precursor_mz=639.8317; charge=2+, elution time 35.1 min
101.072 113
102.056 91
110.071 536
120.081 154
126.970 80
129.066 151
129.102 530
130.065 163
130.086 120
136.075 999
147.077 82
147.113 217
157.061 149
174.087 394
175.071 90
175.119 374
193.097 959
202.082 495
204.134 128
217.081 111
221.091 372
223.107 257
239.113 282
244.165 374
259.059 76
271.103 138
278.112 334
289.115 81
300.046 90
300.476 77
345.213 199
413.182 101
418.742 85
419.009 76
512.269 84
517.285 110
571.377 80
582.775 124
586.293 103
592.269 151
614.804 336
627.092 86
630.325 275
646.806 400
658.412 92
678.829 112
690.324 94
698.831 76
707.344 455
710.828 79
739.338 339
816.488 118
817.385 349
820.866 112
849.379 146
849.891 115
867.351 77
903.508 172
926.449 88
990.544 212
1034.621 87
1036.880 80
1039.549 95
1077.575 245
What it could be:
#1 NSSSSGTSLLTPK, 99%
Modified residues: none
Chemical formula: C52H91N15O22
Monoisotopic mass: 1277.6463 Da
Mass error: +2.0 ppm
Backbone bonds with an ion: 9 of 12
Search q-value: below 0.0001
Measured neutral mass: 1277.649 Da
Matched peaks:
101.072 113 unknown
102.056 91 unknown
110.071 536 unknown
120.081 154 unknown
126.970 80 unknown
129.066 151 unknown
129.102 530 y1-H2O
130.065 163 unknown
130.086 120 y1-NH3
136.075 999 unknown
147.077 82 unknown
147.113 217 y1
157.061 149 unknown
174.087 394 a2
175.071 90 unknown
175.119 374 unknown
193.097 959 unknown
202.082 495 b2
204.134 128 unknown
217.081 111 unknown
221.091 372 unknown
223.107 257 unknown
239.113 282 unknown
244.165 374 y2
259.059 76 unknown
271.103 138 b3-H2O
278.112 334 unknown
289.115 81 b3
300.046 90 unknown
300.476 77 unknown
345.213 199 y3
413.182 101 unknown
418.742 85 unknown
419.009 76 unknown
512.269 84 unknown
517.285 110 unknown
571.377 80 y5
582.775 124 unknown
586.293 103 unknown
592.269 151 unknown
614.804 336 unknown
627.092 86 unknown
630.325 275 unknown
646.806 400 unknown
658.412 92 y6
678.829 112 unknown
690.324 94 unknown
698.831 76 unknown
707.344 455 unknown
710.828 79 unknown
739.338 339 unknown
816.488 118 y8
817.385 349 unknown
820.866 112 unknown
849.379 146 unknown
849.891 115 unknown
867.351 77 unknown
903.508 172 y9
926.449 88 unknown
990.544 212 y10
1034.621 87 unknown
1036.880 80 unknown
1039.549 95 unknown
1077.575 245 y11

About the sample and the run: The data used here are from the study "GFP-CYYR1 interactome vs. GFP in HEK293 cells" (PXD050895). The sample was obtained from Homo sapiens. The study asks which proteins interact with the previously uncharacterised protein CYYR1. HEK293 cells were transfected with GFP-CYYR1 or GFP alone, and lysates were purified on GFP-Trap resin and compared by label-free quantitative proteomics, with five biological replicates per condition. Conditions of this sample: strain: HEK293; material: cell lysate; extract: GFP-Trap affinity pull-down. enzyme=trypsin. Mass spectrometer: Q Exactive HF-X. Fragmentation method: HCD.